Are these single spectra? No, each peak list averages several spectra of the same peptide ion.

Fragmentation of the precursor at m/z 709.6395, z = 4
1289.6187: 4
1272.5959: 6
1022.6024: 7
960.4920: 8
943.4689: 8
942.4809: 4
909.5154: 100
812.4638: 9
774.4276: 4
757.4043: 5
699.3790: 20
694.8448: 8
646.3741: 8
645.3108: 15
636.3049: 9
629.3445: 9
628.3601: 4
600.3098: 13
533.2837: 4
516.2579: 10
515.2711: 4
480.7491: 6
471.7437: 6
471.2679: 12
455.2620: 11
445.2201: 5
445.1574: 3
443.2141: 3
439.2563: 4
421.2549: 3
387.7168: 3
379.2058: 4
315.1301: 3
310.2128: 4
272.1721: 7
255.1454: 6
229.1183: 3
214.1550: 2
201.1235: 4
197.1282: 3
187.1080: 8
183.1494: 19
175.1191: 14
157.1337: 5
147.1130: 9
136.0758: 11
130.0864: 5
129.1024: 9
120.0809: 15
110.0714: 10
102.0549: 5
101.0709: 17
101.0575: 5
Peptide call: QPHVAIQADVDDVLAQLIPLVEAQPR, 99%
Modified residues: none
Calculated mass: 2834.5290 Da
Bond coverage: 14 of 25
Source protein: Acetolactate synthase isozyme 1 large subunit (ilvB, P08142)
Location: 318-343
Organism: Escherichia coli
Assigned peaks:
* 101.07 = a1
* 102.05 = imm. E
* 110.07 = imm. H
* 175.12 = y1
* 201.12 = internal VE-CO
* 229.12 = internal VE
* 255.15 = y2-NH3
* 272.17 = y2
* 310.21 = internal PLV
* 315.13 = internal QAD
* 379.21 = b7-NH3++
* 387.72 = b7++
* 421.25 = internal HVAI
* 439.26 = internal PLVE
* 443.21 = internal DDVL
* 445.16 = internal DVDD
* 445.22 = b4-NH3
* 455.26 = y8++
* 471.27 = y4
* 471.74 = b9-H2O++
* 480.75 = b9++
* 515.27 = b5-H2O
* 516.26 = b5-NH3
* 533.28 = b5
* 600.31 = y5
* 628.36 = b6-H2O
* 629.34 = b6-NH3
* 636.30 = b12-H2O++
* 645.31 = b12++
* 646.37 = b6
* 694.84 = b13++
* 699.38 = y6
* 757.40 = b7-NH3
* 774.43 = b7
* 812.46 = y7
* 909.52 = y8
* 942.48 = b9-H2O
* 943.47 = b9-NH3
* 960.49 = b9
* 1022.60 = y9
* 1272.60 = b12-NH3
* 1289.62 = b12

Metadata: The sample is from Escherichia coli. The fragmentation method was HCD.